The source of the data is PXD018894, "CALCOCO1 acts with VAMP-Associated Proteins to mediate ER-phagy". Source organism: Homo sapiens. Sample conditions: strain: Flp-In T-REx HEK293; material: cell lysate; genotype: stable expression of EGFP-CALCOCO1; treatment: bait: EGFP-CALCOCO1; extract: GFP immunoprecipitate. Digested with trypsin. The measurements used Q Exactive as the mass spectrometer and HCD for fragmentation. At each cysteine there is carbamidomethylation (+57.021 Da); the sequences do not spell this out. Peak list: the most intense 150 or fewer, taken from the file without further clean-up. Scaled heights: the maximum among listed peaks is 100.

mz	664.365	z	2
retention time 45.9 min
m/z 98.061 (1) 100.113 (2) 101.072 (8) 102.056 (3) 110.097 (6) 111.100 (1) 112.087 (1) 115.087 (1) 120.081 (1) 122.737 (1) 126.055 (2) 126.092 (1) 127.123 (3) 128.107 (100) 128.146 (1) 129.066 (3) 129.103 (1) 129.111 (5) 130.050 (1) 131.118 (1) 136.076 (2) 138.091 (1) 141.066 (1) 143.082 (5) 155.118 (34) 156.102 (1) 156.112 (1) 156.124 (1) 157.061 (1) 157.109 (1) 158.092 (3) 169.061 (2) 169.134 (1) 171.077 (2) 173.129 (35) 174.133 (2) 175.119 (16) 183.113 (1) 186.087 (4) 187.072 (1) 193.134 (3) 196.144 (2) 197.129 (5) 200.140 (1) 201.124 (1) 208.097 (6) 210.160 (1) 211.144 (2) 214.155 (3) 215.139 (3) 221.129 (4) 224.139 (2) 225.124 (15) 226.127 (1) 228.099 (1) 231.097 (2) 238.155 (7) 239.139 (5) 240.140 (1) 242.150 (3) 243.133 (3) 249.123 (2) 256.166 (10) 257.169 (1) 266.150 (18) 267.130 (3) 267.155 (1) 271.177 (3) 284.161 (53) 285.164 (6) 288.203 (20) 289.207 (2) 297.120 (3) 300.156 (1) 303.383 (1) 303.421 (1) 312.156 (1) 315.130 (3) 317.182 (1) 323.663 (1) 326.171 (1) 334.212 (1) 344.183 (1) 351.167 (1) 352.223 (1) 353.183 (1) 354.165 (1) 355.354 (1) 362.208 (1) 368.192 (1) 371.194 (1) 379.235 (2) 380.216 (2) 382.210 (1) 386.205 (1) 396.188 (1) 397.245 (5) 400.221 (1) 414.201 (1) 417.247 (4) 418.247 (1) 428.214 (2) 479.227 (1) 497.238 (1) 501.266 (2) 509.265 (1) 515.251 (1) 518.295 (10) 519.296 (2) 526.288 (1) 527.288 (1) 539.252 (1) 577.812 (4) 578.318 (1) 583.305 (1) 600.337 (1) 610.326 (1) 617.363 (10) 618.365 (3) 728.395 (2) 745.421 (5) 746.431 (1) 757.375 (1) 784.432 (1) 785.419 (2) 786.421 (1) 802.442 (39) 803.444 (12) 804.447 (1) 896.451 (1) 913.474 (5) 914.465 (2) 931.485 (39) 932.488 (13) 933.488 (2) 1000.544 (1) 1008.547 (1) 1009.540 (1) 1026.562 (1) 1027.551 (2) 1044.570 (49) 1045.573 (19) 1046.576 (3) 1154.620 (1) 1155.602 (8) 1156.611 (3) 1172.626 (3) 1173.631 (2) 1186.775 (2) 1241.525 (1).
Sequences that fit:
#1 [+42.0106]-LQLEGQVTELR [more likely than not, 80%]
Neutral mass: 1326.715 Da
Peak identities:
101.072  imm. Q
102.056  imm. E
112.087  imm. R-NH3
128.107  a1
156.102  b1
157.109  y1-H2O
158.092  y1-NH3
169.061  internal-EG-H2O
173.129  internal-VT-CO
174.133  internal-VT-CO M+1
175.119  y1
183.113  internal-VT-H2O
186.087  internal-GQ
187.072  internal-EG
201.124  internal-VT
214.155  internal-QL-CO
215.139  internal-LE-CO
225.124  internal-LE-H2O
226.127  internal-LE-H2O M+1
231.097  internal-TE
242.150  internal-QL
243.133  internal-LE
256.166  a2
257.169  a2 M+1
266.150  b2-H2O
267.155  b2-H2O M+1
271.177  y2-NH3
284.161  b2
285.164  b2 M+1
288.203  y2
289.207  y2 M+1
297.120  internal-EGQ-H2O
300.156  internal-LEG
315.130  internal-EGQ
326.171  internal-TEL-H2O
344.183  internal-TEL
353.183  internal-QLE-H2O
371.194  internal-QLE
379.235  b3-H2O
380.216  b3-NH3
386.205  internal-GQVT
397.245  b3
400.221  y3-NH3
414.201  internal-EGQV
417.247  y3
418.247  y3 M+1
428.214  internal-QLEG
501.266  y4-NH3
509.265  b4-NH3
518.295  y4
519.296  y4 M+1
526.288  b4
527.288  b4 M+1
577.812  y10-H2O++
578.318  y10-H2O++ M+1
583.305  b5
600.337  y5-NH3
617.363  y5
618.365  y5 M+1
728.395  y6-NH3
745.421  y6
784.432  y7-H2O
785.419  y7-NH3
786.421  y7-NH3 M+1
802.442  y7
803.444  y7 M+1
804.447  y7 M+2
913.474  y8-H2O
914.465  y8-NH3
931.485  y8
932.488  y8 M+1
933.488  y8 M+2
1026.562  y9-H2O
1027.551  y9-NH3
1044.570  y9
1045.573  y9 M+1
1046.576  y9 M+2
1154.620  y10-H2O
1155.602  y10-NH3
1156.611  y10-NH3 M+1
1172.626  y10
1173.631  y10 M+1